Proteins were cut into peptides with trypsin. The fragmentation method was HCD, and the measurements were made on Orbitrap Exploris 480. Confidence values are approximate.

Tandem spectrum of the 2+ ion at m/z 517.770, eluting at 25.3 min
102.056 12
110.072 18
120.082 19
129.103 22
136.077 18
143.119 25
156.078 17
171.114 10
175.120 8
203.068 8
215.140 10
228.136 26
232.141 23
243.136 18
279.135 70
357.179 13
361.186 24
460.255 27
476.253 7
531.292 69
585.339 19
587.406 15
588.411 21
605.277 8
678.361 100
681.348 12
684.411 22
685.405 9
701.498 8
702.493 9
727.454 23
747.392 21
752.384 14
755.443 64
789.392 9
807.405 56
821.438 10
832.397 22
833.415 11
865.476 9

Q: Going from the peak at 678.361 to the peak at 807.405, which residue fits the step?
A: Difference 129.044, in line with glutamate (E) (residue mass 129.043).

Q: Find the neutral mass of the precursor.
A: Mass (neutral) 1033.525 Da, computed as (m/z − 1.00728) × 2.

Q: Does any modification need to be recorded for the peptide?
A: Modifications to report: none.

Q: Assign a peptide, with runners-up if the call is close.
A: GGLEFAVEGR
Assignment confidence: 0.99

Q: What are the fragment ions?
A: 102.056: imm. E, 120.082: imm. F, 143.119: internal GL-CO, 171.114: internal GL, 175.120: y1, 215.140: internal LE-CO, 228.136: b3, 232.141: y2, 243.136: internal LE, 357.179: b4, 361.186: y3, 460.255: y4, 531.292: y5, 678.361: y6, 789.392: y7-H2O, 807.405: y7

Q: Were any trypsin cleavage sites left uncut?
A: No missed cleavages.

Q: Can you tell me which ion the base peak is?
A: The peak at m/z 678.361 is assigned to y6, which represents the last 6 residues (FAVEGR), charge 1+.